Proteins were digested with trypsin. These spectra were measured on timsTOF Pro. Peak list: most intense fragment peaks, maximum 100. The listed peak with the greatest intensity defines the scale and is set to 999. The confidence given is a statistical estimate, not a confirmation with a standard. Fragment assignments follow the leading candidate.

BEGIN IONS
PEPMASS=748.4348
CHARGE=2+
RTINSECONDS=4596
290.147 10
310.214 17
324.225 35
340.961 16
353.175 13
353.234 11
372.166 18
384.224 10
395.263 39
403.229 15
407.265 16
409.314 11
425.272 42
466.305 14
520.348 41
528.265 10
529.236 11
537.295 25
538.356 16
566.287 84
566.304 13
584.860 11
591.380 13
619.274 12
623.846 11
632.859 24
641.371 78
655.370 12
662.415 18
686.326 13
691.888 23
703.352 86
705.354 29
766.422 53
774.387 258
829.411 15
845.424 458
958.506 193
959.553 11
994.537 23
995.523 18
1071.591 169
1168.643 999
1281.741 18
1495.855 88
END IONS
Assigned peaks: 290.15: y2+ +DR; 403.23: y3+ +L; 566.29: y4+ +Y; 703.35: y5+ +H; 774.39: y6+ +A; 845.42: y7+ +A; 958.51: y8+ +I; 1071.59: y9+ +L; 1168.64: y10+ +P; 1281.74: y11+ +L; 641.37: y11++; 691.89: y12++ +T; 425.27: b4+; 538.36: b5+ +L; 686.33: y5-NH3+; 632.86: y11-NH3++; 310.21: b3-H2O+; 407.27: b4-H2O+; 520.35: b5-H2O+; 1495.86: p+; 324.23: int(LPL); 372.17: int(AHY); 395.26: int(PLIA); 529.24: int(HYLD)
Possible peptides:
* ITLPLIAAHYLDR | 99%
Mods: none
Elemental formula: C70H114N18O18
Error: -0.5 ppm
Intensity explained: 89%
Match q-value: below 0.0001
Precursor neutral mass: 1494.855 Da
Order not shown by the fragments: D12-R13